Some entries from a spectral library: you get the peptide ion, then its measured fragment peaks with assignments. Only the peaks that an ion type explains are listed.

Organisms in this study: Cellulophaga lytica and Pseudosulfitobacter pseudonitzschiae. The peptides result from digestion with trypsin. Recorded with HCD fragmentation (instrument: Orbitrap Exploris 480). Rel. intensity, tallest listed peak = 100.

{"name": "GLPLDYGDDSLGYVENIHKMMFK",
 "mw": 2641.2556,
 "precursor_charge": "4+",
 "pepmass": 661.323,
 "peak_mz": [120.081, 129.102, 136.076, 143.118, 147.112, 171.113, 173.130, 183.149, 193.097, 201.124, 211.144, 221.093, 268.167, 294.182, 320.162, 326.171, 425.225, 489.238, 524.780, 546.259, 556.259, 580.290, 589.297, 638.831, 684.355, 720.363, 739.870, 740.361, 748.874, 805.419, 821.420, 824.740, 840.426, 848.935, 934.501, 992.470, 1015.433, 1033.450, 1048.542, 1131.515, 1177.583, 1203.573],
 "h": [3.6, 5.7, 26.4, 31.6, 6.5, 9.4, 3.7, 12.2, 13.6, 3.9, 5.7, 9.1, 3.6, 8.2, 4.3, 18.9, 6.0, 4.7, 4.3, 4.2, 7.4, 5.0, 15.9, 29.5, 8.4, 17.5, 6.1, 7.2, 100.0, 11.6, 17.1, 4.8, 4.1, 4.9, 5.2, 6.1, 4.8, 7.7, 8.8, 7.4, 9.1, 3.4],
 "annotation": ["immonium F", "y1-H2O", "immonium Y", "a2", "y1", "b2", "internal SL-CO", "internal LP-CO", "internal YG-CO", "internal SL", "internal LP", "internal YG", "b3", "y2", "internal GYV", "internal PLD", "y3", "internal PLDY", "y8++", "internal PLDYG", "y4", "y9-H2O++", "y9++", "y10++", "y5", "y11++", "y12-H2O++", "y12-NH3++", "y12++", "y13++", "y6", "y21+++", "y14-NH3++", "y14++", "y7", "y17++", "b10-H2O", "b10", "y8", "y19++", "y9", "b12"]}
Assignment confidence: firm

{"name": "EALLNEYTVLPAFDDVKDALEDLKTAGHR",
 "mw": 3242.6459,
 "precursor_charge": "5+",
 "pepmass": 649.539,
 "peak_mz": [102.055, 136.076, 141.102, 169.098, 173.092, 173.129, 175.119, 201.088, 201.124, 244.094, 296.160, 314.171, 335.193, 369.198, 391.735, 409.247, 431.192, 440.238, 449.255, 518.289, 523.285, 541.286, 546.221, 605.833, 643.994, 652.334, 653.322, 663.346, 667.675, 669.380, 670.344, 700.025, 727.393, 737.719, 776.929, 777.427, 782.465, 834.439, 891.957, 897.487, 916.441, 934.453, 965.489, 1001.011, 1015.508, 1026.535, 1033.515, 1049.541],
 "h": [2.6, 16.0, 5.7, 8.1, 2.9, 2.9, 3.9, 3.4, 5.6, 3.0, 2.4, 1.9, 2.1, 2.2, 8.3, 2.0, 3.3, 4.0, 2.0, 3.8, 2.4, 15.6, 5.3, 2.6, 10.1, 6.2, 3.5, 5.4, 6.9, 5.1, 7.1, 100.0, 6.0, 16.0, 4.0, 4.4, 3.0, 5.3, 5.8, 3.3, 6.9, 3.9, 10.7, 8.0, 3.8, 1.9, 2.9, 16.6],
 "annotation": ["a1", "immonium Y", "internal PA-CO", "internal PA", "a2", "internal TV-CO", "y1", "b2", "internal TV", "internal NE", "b3-H2O", "b3", "y6++", "y3", "y7++", "b4-H2O", "internal PAFD", "y4", "y8++", "y14+++", "b5-H2O", "y5", "internal PAFDD", "y11++", "y17+++", "b6-H2O", "b6-NH3", "y12++", "y18+++", "y6", "b6", "y19+++", "y13++", "y20+++", "y14++", "y14++ isotope", "y7", "y15++", "y16++", "y8", "b8-H2O", "b8", "y17++", "y18++", "b9-H2O", "y9", "b9", "y19++"]}
Assignment confidence: firm

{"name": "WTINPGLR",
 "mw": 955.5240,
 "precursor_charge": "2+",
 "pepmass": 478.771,
 "peak_mz": [159.092, 175.119, 200.141, 221.642, 228.135, 260.140, 270.123, 278.665, 288.135, 288.202, 328.201, 329.182, 345.225, 383.207, 425.251, 442.277, 470.253, 498.235, 539.295, 556.320, 669.405, 752.448, 753.426, 770.453],
 "h": [62.3, 8.4, 1.5, 6.1, 2.1, 13.3, 14.3, 1.5, 16.4, 1.7, 2.6, 1.5, 5.4, 4.8, 8.8, 68.5, 12.5, 6.1, 7.6, 62.5, 100.0, 3.6, 2.1, 77.4],
 "annotation": ["immonium W", "y1", "internal IN-CO", "y4++", "internal IN", "a2", "b2-H2O", "y5++", "b2", "y2", "y3-NH3", "internal TIN", "y3", "b3-H2O", "y4-NH3", "y4", "prec-NH3++", "b4-NH3", "y5-NH3", "y5", "y6", "y7-H2O", "y7-NH3", "y7"]}
Assignment confidence: firm